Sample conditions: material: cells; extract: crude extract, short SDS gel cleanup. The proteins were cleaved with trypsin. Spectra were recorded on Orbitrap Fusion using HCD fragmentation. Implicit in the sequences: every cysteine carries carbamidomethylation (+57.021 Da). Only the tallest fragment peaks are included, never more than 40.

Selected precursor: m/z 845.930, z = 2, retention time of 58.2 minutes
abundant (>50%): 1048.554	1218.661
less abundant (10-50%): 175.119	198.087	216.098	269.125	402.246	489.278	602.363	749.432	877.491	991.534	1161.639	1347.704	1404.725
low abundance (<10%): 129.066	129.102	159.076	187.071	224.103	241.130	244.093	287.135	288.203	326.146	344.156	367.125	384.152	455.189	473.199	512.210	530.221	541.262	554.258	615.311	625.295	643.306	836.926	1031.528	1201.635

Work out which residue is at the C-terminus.
Arginine, i.e. R.

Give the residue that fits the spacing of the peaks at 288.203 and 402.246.
The gap comes to 114.043. The residue that fits is asparagine (N), residue mass 114.043.

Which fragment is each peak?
[(1048.554, "y9"), (1218.661, "y11"), (489.278, "y4"), (749.432, "y6"), (602.363, "y5"), (1404.725, "y13"), (991.534, "y8"), (1161.639, "y10"), (877.491, "y7"), (175.119, "y1"), (198.087, "b3-H2O"), (216.098, "b3"), (269.125, "b4-H2O"), (402.246, "y3"), (1347.704, "y12"), (625.295, "b8-H2O"), (455.189, "b6-H2O"), (288.203, "y2"), (244.093, "internal GEG"), (1031.528, "y9-NH3"), (187.071, "internal GE"), (512.210, "b7-H2O"), (836.926, "p-H2O^2"), (129.066, "b2"), (615.311, "a8"), (159.076, "internal AS"), (473.199, "b6"), (643.306, "b8"), (1201.635, "y11-NH3"), (530.221, "b7"), (326.146, "b5-H2O"), (344.156, "b5"), (287.135, "b4")]

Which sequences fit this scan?
GASAGEGLGNQFLSNIR, near certain, 99%

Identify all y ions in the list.
y1, y2, y3, y4, y5, y6, y7, y8, y9, y10, y11, y12 and y13.

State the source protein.
Ribosome-binding ATPase YchF (ychF, A0A2D3W277, Sulfurospirillum cavolei), residues 80 to 96; the same sequence is also encoded elsewhere (other genes: 1).

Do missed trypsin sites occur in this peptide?
None.

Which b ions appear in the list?
b2, b3, b4, b5, b6, b7 and b8.